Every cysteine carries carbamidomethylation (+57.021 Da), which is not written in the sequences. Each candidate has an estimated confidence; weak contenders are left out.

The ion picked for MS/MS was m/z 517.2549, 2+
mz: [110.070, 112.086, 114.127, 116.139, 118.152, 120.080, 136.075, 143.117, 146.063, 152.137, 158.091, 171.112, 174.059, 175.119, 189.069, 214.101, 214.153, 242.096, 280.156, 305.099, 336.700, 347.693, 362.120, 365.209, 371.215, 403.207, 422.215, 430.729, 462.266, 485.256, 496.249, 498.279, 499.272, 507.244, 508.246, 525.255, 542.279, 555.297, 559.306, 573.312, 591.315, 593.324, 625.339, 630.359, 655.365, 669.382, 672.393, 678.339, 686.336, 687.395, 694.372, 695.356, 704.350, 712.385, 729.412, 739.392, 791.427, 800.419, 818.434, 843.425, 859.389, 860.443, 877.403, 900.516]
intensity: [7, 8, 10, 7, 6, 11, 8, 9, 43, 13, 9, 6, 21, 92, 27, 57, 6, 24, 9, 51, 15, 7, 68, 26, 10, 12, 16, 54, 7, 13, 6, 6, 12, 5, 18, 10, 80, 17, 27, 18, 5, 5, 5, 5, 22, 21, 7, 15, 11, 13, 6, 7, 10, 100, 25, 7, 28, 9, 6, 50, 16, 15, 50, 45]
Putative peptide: (ac)-MMGLGNGRR [very strong, 99%]
Formula: C40H72N16O12S2
Theoretical neutral mass: 1032.4957 Da
Mass error: -0.4 ppm
From protein: Golgi membrane protein 1 (Golm1, Q91XA2)
Residues: 1-9
Precursor neutral mass: 1032.495 Da
Order not fixed by the main ion series: G5-R8
Explained peaks: {"175.119": "y1 +R", "559.306": "y5", "280.156": "y5^2", "672.393": "y6 +L", "336.700": "y6^2", "729.412": "y7 +G", "365.209": "y7^2", "430.729": "y8^2 +M", "174.059": "b1 +(ac)-M", "305.099": "b2 +M", "362.120": "b3 +G", "859.389": "b8", "158.091": "y1-17", "371.215": "y3-17", "485.256": "y4-17", "542.279": "y5-17", "655.365": "y6-17", "712.385": "y7-17", "843.425": "y8-17", "422.215": "y8-17^2", "146.063": "a1", "508.246": "precursor-18^2", "143.117": "int(GL-28)", "171.112": "int(GL)", "189.069": "int(MG)", "112.086": "imm. R-17"}

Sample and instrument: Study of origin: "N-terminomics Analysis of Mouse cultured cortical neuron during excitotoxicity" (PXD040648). Species: Mus musculus. Sample conditions: strain: C57BL/6; material: primary cortical neurons (embryonic, 7 days in vitro); medium: neurobasal medium with B27; extract: N-terminal peptide enrichment (TAILS); fraction: fraction 2. For digestion, trypsin was used. MS/MS on LTQ Orbitrap, fragmentation by HCD.